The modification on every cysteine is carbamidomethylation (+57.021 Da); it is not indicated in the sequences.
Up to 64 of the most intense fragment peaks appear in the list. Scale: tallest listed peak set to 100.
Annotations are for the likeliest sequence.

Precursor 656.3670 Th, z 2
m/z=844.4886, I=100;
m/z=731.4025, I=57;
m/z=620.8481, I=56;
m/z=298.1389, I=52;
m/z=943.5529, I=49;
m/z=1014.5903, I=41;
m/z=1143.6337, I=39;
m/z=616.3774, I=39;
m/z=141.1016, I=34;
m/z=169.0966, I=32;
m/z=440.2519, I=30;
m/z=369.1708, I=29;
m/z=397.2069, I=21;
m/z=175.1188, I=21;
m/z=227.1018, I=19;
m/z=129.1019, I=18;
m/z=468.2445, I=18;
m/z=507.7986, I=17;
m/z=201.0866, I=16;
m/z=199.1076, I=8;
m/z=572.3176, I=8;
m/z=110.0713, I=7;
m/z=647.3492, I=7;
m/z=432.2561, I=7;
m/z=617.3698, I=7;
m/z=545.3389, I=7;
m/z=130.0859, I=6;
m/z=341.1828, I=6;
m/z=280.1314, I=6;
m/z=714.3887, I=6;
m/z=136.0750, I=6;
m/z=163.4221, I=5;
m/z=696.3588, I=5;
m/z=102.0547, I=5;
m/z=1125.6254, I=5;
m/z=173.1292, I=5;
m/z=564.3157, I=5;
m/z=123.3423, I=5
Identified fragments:
| m/z | ion |
|---|---|
| 102.0547 | imm(E) |
| 141.1016 | a2 |
| 169.0966 | b2 |
| 175.1188 | y1 |
| 199.1076 | PE-28 internal |
| 201.0866 | EA internal |
| 227.1018 | PE internal |
| 280.1314 | b3-18 |
| 298.1389 | b3 |
| 341.1828 | a4 |
| 369.1708 | b4 |
| 397.2069 | PEAV internal |
| 432.2561 | y3 |
| 440.2519 | a5 |
| 468.2445 | b5 |
| 507.7986 | y9^2 |
| 545.3389 | y4 |
| 572.3176 | y10^2 |
| 616.3774 | y5 |
| 620.8481 | y11^2 |
| 696.3588 | b7 |
| 731.4025 | y6 |
| 844.4886 | y7 |
| 943.5529 | y8 |
| 1014.5903 | y9 |
| 1125.6254 | y10-18 |
| 1143.6337 | y10 |
Sequence: APEAVIDALKER
Assignment confidence: 99%
Modified residues: none; Molecular formula: C57H98N16O19; Calculated monoisotopic mass: 1310.7194 Da; Bonds covered: 10 of 11; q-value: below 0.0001; Protein: cysteine-S-conjugate beta-lyase (BATR1942_13565, A0ABN3ZDB3); Organism: Bacillus atrophaeus; Neutral mass: 1310.719 Da

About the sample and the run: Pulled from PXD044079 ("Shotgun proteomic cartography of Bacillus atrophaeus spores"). Species sampled: Bacillus atrophaeus ATCC 9372. Digestion of the proteins employed trypsin. Acquired on Q Exactive HF.